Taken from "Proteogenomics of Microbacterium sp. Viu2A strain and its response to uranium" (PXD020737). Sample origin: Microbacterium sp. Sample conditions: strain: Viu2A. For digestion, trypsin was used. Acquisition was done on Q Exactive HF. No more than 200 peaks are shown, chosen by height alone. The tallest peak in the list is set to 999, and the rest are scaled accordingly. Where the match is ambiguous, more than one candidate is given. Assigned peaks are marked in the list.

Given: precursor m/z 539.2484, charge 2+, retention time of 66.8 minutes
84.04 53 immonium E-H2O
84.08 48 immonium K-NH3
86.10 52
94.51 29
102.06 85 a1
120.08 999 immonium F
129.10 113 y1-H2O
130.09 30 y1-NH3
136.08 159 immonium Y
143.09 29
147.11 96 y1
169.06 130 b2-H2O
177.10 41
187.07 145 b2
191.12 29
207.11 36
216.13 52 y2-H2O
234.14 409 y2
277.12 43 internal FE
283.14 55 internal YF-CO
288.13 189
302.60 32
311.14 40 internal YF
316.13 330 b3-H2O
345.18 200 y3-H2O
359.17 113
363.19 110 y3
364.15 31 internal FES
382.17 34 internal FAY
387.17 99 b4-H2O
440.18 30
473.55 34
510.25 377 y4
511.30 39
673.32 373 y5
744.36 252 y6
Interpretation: EGFAYFESK, 0.99
PTMs: none
Molecular formula: C51H68N10O16
Calculated mass: 1076.4815 Da
Precursor mass error: +0.7 ppm
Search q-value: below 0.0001
Order not fixed by the main ion series: E1-G2